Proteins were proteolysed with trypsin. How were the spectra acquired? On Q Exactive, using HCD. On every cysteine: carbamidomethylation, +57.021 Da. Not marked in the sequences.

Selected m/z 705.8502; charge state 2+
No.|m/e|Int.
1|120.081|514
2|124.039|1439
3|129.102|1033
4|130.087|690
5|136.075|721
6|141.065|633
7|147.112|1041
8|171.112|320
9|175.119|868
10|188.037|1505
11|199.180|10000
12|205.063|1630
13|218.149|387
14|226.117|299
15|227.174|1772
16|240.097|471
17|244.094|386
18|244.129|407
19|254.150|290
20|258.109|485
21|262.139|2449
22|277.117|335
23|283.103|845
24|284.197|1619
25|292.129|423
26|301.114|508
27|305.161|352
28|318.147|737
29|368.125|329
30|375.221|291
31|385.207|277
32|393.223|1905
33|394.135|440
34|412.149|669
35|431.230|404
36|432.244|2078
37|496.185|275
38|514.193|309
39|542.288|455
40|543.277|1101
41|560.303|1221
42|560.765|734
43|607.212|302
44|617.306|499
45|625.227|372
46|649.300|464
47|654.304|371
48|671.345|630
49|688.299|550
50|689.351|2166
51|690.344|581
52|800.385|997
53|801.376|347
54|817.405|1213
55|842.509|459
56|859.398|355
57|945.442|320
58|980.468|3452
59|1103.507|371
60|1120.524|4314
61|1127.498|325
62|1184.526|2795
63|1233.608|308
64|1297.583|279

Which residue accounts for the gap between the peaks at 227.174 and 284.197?
A difference of 57.023 is observed; it matches glycine (G), residue mass 57.021.

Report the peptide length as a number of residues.
Residue count: 12.

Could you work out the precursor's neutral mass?
Neutral mass = 2 × (m/z − 1.00728) = 1409.686 Da.

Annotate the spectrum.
[(147.112, "y1+ +K"), (262.139, "y2+ +D"), (375.221, "y3+ +I"), (432.244, "y4+ +G"), (560.303, "y5+ +Q"), (689.351, "y6+ +E"), (817.405, "y7+ +Q"), (980.468, "y8+ +Y"), (1127.498, "y9+ +M[+15.9949]"), (1184.526, "y10+ +G"), (649.300, "y11++ +I"), (227.174, "b2+ +LI"), (284.197, "b3+ +G"), (431.230, "b4+ +M[+15.9949]"), (129.102, "y1-H2O+"), (130.087, "y1-NH3+"), (244.129, "y2-H2O+"), (542.288, "y5-H2O+"), (543.277, "y5-NH3+"), (671.345, "y6-H2O+"), (800.385, "y7-NH3+"), (1120.524, "y10-CH4SO+"), (1233.608, "y11-CH4SO+"), (617.306, "y11-CH4SO++"), (199.180, "a2+"), (171.112, "int IG"), (205.063, "int GM[+15.9949]"), (240.097, "int QE-H2O"), (258.109, "int QE"), (292.129, "int YQ"), (318.147, "int IGM[+15.9949]"), (368.125, "int GM[+15.9949]Y"), (496.185, "int GM[+15.9949]YQ"), (136.075, "immonium Y")]

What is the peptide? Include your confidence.
#1 LIGM[+15.9949]YQEQGIDK (prob. 0.99)

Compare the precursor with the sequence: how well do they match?
The deviation from the calculated m/z of 705.8503 is -0.2 ppm.

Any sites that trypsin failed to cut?
Zero.